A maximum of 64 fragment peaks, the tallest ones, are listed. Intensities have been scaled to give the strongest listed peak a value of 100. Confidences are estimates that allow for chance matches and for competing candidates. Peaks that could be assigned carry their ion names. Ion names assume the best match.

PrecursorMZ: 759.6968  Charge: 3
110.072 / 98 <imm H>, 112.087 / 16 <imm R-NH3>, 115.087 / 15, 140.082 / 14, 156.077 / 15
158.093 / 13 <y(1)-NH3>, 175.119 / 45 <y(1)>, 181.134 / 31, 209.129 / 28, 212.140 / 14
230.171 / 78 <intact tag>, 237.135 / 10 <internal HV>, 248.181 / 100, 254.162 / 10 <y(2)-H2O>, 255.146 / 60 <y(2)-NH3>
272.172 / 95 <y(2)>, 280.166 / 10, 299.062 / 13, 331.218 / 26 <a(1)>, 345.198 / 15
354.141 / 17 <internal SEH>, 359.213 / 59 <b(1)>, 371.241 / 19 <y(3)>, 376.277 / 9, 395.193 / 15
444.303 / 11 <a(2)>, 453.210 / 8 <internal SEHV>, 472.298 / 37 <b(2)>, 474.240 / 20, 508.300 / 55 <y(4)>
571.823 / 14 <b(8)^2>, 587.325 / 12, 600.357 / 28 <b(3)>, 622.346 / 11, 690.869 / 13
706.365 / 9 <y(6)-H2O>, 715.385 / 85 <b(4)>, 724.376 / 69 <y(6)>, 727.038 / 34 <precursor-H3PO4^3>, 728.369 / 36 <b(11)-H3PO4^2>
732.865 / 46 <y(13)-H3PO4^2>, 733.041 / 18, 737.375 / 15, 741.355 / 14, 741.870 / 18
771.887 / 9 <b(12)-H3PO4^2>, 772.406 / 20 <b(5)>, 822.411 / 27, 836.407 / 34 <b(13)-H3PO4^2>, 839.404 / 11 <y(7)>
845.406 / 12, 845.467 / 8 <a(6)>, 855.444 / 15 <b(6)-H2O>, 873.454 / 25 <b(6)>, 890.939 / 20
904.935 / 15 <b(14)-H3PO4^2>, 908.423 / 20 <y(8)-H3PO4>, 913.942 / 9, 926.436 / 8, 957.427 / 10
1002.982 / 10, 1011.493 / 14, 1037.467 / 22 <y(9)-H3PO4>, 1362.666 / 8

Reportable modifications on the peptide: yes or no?
Yes. On the peptide: a TMT 6/10/11-plex tag on the N-terminus, deamidation on N4 and phosphorylation on S10.

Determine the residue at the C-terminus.
Arginine, written R.

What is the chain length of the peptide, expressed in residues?
Peptide length = 17 residues.

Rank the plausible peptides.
{"[+229.1629]-EIQN[+0.9840]GTLRES[+79.9663]DSEHVPR": "98%"}

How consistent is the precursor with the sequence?
Referenced to the computed m/z of 759.6952, the error is +2.1 ppm.

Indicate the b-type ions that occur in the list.
b1, b2, b3, b4, b5, b6 and b8.